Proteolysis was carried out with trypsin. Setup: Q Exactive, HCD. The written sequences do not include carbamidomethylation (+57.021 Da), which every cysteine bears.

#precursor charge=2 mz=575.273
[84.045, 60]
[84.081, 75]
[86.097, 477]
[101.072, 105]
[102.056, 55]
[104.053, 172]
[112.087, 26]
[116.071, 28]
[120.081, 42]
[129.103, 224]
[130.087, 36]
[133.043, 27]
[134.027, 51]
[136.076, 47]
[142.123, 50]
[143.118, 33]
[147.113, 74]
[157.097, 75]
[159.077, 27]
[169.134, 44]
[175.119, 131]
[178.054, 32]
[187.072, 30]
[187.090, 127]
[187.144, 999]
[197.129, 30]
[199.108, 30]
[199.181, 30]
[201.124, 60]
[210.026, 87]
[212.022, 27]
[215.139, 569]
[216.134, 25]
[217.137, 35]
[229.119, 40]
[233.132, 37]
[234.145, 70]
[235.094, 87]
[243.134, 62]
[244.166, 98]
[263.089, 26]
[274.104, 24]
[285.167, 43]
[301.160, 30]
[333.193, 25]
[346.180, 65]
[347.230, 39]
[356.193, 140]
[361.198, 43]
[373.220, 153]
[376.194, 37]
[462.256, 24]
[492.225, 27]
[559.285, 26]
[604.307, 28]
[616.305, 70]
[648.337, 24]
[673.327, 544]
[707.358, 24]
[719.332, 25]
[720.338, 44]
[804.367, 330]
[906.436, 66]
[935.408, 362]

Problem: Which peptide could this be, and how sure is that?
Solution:
1. TIMMGGGEPTR 99%

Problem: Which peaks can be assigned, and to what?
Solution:
mz,ion
84.045,imm(E-H2O)
86.097,imm(L/I)
102.056,imm(E)
104.053,imm(M)
112.087,imm(R-NH3)
159.077,internal-GE-CO
175.119,y_1
187.072,internal-GE
187.144,a_2
197.129,b_2-H2O
199.108,internal-PT
215.139,b_2
235.094,internal-MM-CO
263.089,internal-MM
346.180,b_3
356.193,y_3-NH3
373.220,y_3
559.285,y_5
616.305,y_6
673.327,y_7
804.367,y_8
935.408,y_9

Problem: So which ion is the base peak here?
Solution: The identity of the m/z 187.144 peak is a_2: the first 2 residues (TI), charge 1+, minus CO.

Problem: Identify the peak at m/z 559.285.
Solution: The signal at m/z 559.285 is annotated y_5: the last 5 residues (GEPTR), charge 1+.

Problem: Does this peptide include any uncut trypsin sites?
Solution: None present.